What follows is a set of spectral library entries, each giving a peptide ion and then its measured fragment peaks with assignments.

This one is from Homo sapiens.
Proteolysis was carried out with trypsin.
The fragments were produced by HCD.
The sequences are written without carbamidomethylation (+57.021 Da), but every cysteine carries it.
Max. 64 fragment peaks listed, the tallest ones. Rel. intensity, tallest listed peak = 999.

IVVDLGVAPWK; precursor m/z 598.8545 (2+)
125.071	19	?
129.102	10	y1-H2O
130.087	11	y1-NH3
147.113	16	y1
159.092	17	imm(W)
169.097	39	internal AP
171.149	36	internal VV-CO
185.165	999	a2
187.108	12	internal VD-CO
199.144	36	internal VV
201.123	18	internal DL-CO
213.160	539	b2
215.102	35	internal VD
229.118	34	internal DL
256.144	75	internal PW-CO
267.207	17	?
281.222	12	?
284.008	13	?
284.139	220	internal PW
286.140	19	internal DLG
302.150	12	?
312.227	15	b3
314.171	68	internal VVD
315.040	12	?
328.186	53	internal VDL
333.192	87	y2
342.203	56	?
355.176	32	internal APW
385.208	35	internal VDLG
412.234	42	y3-H2O
413.281	16	?
427.255	62	b4
428.253	11	?
430.244	638	y3
441.271	43	?
454.981	11	?
456.245	34	?
483.270	41	y4-H2O
495.315	10	?
498.290	15	?
501.281	264	y4
555.313	11	?
583.345	10	?
657.371	348	y6
716.988	11	?
770.454	223	y7
885.484	213	y8
930.048	11	?
984.549	410	y9
1083.627	47	y10
Match confidence: firm